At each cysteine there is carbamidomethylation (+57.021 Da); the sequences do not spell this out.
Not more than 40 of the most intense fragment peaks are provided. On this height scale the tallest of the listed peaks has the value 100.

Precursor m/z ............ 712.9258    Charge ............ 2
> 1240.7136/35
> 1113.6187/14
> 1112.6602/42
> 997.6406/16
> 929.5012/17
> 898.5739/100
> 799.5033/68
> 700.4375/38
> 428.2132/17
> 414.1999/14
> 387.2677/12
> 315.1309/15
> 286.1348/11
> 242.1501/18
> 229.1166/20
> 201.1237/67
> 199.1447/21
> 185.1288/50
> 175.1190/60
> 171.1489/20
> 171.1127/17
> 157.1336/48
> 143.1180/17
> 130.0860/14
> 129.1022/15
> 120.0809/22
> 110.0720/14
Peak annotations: 175.12: y1; 387.27: y3; 700.44: y6; 799.50: y7; 898.57: y8; 997.64: y9; 1112.66: y10; 1240.71: y12; 185.13: b2; 242.15: b3; 428.21: b5; 157.13: a2; 171.15: int VV-CO; 199.14: int VV; 315.13: int AGAD
ID: LAGADVVVVVDVLR [0.99]
Molecular formula: C64H113N17O19 | Precursor mass error: -2.0 ppm | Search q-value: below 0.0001 | Neutral mass: 1423.837 Da | Order taken from the database: L1-A2, V9-D11, V12-L13

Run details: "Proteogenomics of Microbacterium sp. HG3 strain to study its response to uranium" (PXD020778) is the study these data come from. The sample derives from Microbacterium sp. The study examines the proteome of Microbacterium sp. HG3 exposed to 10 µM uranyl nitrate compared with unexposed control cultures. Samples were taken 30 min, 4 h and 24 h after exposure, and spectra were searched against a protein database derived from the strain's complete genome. Experimental condition: strain: HG3. Digest: trypsin. Which instrument? Q Exactive HF.